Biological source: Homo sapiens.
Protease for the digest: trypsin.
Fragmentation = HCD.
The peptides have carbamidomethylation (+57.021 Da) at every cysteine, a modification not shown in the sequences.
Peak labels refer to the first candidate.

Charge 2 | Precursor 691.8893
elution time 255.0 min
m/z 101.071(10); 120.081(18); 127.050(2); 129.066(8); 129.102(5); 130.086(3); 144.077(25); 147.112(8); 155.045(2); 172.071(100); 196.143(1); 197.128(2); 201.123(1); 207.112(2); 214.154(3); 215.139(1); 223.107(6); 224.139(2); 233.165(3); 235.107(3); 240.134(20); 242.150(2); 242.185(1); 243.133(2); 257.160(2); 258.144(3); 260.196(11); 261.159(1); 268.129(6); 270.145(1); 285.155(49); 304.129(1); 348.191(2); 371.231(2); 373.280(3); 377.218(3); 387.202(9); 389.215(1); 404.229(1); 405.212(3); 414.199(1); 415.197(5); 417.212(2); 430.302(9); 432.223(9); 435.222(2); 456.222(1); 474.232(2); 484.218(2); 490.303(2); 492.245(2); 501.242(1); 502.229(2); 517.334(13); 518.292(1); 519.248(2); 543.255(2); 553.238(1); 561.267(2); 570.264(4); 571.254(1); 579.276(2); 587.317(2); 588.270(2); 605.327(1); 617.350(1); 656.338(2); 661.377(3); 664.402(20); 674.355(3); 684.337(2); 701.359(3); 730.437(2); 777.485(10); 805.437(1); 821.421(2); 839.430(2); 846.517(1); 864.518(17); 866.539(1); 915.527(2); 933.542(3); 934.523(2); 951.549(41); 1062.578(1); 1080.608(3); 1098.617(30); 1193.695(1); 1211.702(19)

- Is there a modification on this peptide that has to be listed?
  Modified: yes (carbamylation on the N-terminus).

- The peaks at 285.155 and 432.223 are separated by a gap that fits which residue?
  The residue mass of phenylalanine (F) is 147.068, which matches the gap of 147.068.

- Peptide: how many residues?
  Length: 12 residues.

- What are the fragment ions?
  172.07 (b1), 285.16 (b2), 951.55 (y9), 1098.62 (y10), 144.08 (a1), 240.13 (internal SGI-18), 664.40 (y6), 1211.70 (y11), 120.08 (F immonium), 864.52 (y8), 517.33 (y5), 260.20 (y2), 101.07 (Q immonium), 777.49 (y7), 430.30 (y4), 432.22 (b3), 147.11 (y1), 268.13 (b2-17), 415.20 (b3-17), 129.10 (y1-18), 130.09 (y1-17), 235.11 (internal FS), 258.14 (internal SGI), 1080.61 (y10-18), 233.17 (internal LF-28), 373.28 (y3), 405.21 (internal LFSG), 701.36 (b6-18), 933.54 (y9-18), 348.19 (internal LFS), 435.22 (internal LFSS), 934.52 (y9-17), 257.16 (a2), 207.11 (internal FS-28), 502.23 (b4-17), 371.23 (internal SGIL), 242.19 (y2-18), 404.23 (a3), 261.16 (internal LF), 201.12 (internal SL), 1193.70 (y11-18), 501.24 (b4-18)

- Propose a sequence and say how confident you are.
  [Carbamyl]-QLFSSLFSGILK
Probability: 99%